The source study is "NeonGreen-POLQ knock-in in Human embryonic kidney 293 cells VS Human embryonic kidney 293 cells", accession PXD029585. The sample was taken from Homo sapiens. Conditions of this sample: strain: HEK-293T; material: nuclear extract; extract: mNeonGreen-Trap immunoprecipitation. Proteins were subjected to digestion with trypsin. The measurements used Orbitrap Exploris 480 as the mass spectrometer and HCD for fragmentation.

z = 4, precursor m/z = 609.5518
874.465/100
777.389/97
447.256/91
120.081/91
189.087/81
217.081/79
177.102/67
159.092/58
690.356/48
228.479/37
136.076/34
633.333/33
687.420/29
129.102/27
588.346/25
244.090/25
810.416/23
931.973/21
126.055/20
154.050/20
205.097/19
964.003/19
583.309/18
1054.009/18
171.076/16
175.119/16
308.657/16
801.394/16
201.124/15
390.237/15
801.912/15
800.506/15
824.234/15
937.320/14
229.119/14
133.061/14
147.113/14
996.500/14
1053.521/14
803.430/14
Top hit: SEIDQDPMGRETFELVGRLDK (90%)
Modifications: none | Mass error: -0.7 ppm | Matched intensity: 39% | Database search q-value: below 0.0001 | Precursor neutral mass: 2434.178 Da | Stretches of unproven order: S1-E2, D4-Q5, P7-E14, G17-D20
Assigned peaks: 120.081: F immonium, 129.102: y1-H2O, 147.113: y1, 189.087: a2, 217.081: b2, 583.309: y15(3+), 588.346: y5, 687.420: y6, 800.506: y7, 874.465: y15(2+), 931.973: y16(2+), 1053.521: y18(2+)